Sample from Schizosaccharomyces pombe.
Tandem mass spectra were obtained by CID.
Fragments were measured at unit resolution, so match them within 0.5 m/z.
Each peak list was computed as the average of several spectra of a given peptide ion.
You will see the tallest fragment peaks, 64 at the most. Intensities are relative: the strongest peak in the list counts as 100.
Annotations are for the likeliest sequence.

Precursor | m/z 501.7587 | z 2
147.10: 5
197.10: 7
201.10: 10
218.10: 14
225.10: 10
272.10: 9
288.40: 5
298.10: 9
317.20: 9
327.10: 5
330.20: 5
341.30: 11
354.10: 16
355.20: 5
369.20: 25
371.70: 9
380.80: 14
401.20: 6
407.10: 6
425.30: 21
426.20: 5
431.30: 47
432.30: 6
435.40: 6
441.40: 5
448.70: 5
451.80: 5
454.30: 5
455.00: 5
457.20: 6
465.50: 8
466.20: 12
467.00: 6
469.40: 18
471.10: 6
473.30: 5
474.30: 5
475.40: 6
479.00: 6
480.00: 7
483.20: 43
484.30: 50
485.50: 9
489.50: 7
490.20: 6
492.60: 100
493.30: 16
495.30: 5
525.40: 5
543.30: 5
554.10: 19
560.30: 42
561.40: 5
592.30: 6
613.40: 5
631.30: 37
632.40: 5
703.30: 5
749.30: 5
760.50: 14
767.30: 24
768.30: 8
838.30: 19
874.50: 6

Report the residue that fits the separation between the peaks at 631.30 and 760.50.
The spacing of 129.20 matches glutamate (E), whose residue mass is 129.04.

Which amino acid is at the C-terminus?
That is lysine (K).

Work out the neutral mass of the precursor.
M = (m/z − 1.00728) × 2 = 1001.503 Da.

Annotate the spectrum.
y1 147.10
y2 218.10
y3 317.20
y4 431.30
y5 560.30
y6 631.30
y7 760.50
y7++ 380.80
y2-NH3 201.10
y5-NH3 543.30
y6-H2O 613.40
y7-H2O++ 371.70
b2-H2O 225.10
b3-H2O 354.10
b7-H2O 767.30
b8-H2O 838.30
precursor-H2O++ 492.60
b3-H2O isotope 355.20
y4 isotope 432.30
y5 isotope 561.40
y6 isotope 632.40

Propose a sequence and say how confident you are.
1) ELEAENVAK (99%)

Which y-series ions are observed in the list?
y1, y2, y3, y4, y5, y6 and y7.

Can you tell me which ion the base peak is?
That's precursor-H2O++ at m/z 492.60, in other words the whole peptide after loss of water.

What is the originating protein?
U3 small nucleolar ribonucleoprotein protein mpp10 (mpp10, O13910), residues 313 to 321.